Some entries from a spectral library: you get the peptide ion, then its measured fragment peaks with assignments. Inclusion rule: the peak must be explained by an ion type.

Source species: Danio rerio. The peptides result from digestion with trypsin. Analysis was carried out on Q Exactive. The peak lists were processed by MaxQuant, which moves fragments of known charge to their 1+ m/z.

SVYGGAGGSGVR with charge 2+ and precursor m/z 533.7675
101.07	4	GA-CO internal
129.07	4	GA internal
136.08	100	imm(Y)
159.11	85	a2
175.12	8	y1
187.11	27	b2
193.10	6	YG-CO internal
221.09	13	YG internal
278.11	14	YGG internal
431.71	3	y10-H2O++
475.26	6	y5
603.32	13	y7
660.34	35	y8
717.36	88	y9
863.40	4	y10-NH3
880.43	79	y10
Probability: 0.99

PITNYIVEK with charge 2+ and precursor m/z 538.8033
102.06	16	imm(E)
129.10	56	y1-H2O
130.09	21	y1-NH3
136.08	50	imm(Y)
147.11	42	y1
183.15	100	a2
211.14	23	b2
258.14	16	y2-H2O
276.15	15	y2
375.22	18	y3
379.16	27	TNY internal
492.24	11	ITNY internal
866.46	49	y7
979.55	13	y8
Probability: 0.99